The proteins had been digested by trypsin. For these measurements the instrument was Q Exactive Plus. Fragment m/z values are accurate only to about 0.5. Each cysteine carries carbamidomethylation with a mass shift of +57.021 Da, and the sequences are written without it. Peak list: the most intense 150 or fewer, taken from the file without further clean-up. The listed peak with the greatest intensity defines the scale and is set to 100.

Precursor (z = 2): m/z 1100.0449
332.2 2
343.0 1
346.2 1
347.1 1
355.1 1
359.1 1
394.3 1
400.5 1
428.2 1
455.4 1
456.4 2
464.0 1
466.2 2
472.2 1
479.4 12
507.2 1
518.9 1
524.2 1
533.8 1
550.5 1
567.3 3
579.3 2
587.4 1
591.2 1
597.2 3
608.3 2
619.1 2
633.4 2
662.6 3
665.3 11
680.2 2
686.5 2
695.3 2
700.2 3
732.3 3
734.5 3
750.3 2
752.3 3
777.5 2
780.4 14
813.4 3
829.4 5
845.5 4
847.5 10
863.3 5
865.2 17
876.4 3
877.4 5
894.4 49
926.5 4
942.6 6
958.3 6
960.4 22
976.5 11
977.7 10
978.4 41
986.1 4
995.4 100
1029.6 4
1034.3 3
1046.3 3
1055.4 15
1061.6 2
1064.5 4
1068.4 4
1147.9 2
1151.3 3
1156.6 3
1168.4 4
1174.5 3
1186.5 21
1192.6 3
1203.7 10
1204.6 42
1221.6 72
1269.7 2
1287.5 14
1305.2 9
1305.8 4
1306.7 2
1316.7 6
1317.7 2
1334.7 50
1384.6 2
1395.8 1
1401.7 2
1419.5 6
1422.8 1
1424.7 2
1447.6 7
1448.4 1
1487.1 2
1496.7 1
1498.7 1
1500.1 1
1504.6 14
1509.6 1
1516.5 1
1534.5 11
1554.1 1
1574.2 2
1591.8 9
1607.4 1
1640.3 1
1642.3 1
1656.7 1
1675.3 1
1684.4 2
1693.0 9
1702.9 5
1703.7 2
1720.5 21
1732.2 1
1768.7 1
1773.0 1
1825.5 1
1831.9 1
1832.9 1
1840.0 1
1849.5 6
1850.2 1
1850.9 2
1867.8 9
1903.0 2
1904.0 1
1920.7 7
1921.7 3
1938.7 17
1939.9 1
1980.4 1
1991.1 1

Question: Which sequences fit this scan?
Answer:
#1 LDYDTSGLLLLTNDGEFANK 0.99

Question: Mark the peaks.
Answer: y4 = 479.4, y6 = 665.3, b7 = 752.3, y7 = 780.4, b8 = 865.2, y8-H2O = 876.4, y8-NH3 = 877.4, y8 = 894.4, b9-H2O = 960.4, b9 = 978.4, y18 2+ = 986.1, y9 = 995.4, b11-H2O = 1186.5, b11 = 1204.6, y11 = 1221.6, b12-H2O = 1287.5, b12 = 1305.8, b12 isotope = 1306.7, y12-H2O = 1316.7, y12 = 1334.7, b13-H2O = 1401.7, y13 = 1447.6, y13 isotope = 1448.4, y14 = 1504.6, b14 = 1534.5, y15 or b15 = 1591.8, y16 = 1693.0, b16-H2O = 1702.9, b16 = 1720.5, b17 = 1867.8, b18 = 1938.7, b18 isotope = 1939.9